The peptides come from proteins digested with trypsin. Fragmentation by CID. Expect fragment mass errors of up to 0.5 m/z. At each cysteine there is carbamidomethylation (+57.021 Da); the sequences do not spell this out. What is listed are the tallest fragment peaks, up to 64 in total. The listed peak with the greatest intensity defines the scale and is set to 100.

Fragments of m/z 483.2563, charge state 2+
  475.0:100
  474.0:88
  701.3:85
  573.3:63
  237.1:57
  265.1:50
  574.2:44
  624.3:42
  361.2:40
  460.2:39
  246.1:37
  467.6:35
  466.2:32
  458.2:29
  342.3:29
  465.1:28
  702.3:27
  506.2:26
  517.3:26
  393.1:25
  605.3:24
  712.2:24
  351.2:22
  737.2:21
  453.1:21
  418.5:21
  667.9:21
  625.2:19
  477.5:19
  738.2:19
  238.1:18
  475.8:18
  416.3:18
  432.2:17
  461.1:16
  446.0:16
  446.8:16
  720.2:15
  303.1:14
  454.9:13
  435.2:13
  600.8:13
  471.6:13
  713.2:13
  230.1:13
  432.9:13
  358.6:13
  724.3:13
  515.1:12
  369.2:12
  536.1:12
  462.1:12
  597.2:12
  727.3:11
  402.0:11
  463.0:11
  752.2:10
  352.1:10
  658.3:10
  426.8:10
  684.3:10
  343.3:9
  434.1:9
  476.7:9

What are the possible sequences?
TYQLVDAR (confident)

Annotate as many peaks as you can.
y2: 246.1
y3: 361.2
y4: 460.2
y5: 573.3
y6: 701.3
b2: 265.1
b3: 393.1
b4: 506.2
b5: 605.3
y6-17: 684.3
a2: 237.1
parent-18^2: 474.0
y4 13C: 461.1

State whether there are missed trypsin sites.
Zero missed sites.